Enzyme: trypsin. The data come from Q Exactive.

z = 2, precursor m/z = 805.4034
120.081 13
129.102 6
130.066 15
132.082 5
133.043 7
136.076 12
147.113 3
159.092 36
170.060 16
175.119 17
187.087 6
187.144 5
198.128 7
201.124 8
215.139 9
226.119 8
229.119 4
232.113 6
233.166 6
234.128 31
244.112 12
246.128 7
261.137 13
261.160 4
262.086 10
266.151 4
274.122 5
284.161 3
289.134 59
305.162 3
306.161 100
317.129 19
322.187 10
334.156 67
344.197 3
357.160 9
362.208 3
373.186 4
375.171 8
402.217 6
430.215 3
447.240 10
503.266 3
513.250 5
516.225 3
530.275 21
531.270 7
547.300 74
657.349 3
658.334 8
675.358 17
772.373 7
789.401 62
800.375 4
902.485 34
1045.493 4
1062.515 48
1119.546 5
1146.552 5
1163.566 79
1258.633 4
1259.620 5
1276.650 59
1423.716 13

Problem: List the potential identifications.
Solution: WFLTC(cam)INQPQFR
Reliability: 99%

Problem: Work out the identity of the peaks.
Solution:
  306.161 a2
  1163.566 y9
  547.300 y4
  334.156 b2
  789.401 y6
  1276.650 y10
  1062.515 y8
  159.092 Imm-W
  902.485 y7
  530.275 b4-H2O
  675.358 y5
  175.119 y1
  120.081 Imm-F
  1423.716 y11
  262.086 internal-TC(cam)
  447.240 b3
  322.187 y2
  357.160 internal-LTC(cam)-H2O
  215.139 internal-LT
  375.171 internal-LTC(cam)
  226.119 internal-QP
  658.334 y5-NH3
  133.043 Imm-C(cam)
  246.128 internal-C(cam)I-CO
  772.373 y6-NH3
  233.166 internal-FL-CO
  1259.620 y10-NH3
  274.122 internal-C(cam)I
  187.144 internal-LT-CO
  373.186 internal-PQF
  261.160 internal-FL
  1045.493 b8-H2O
  1258.633 y10-H2O
  344.197 internal-FLT-H2O
  362.208 internal-FLT
  516.225 internal-C(cam)INQ
  305.162 y2-NH3

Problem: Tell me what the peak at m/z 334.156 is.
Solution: The ion b2 gives the peak at m/z 334.156; it corresponds to the first 2 residues (WF), charge 1+.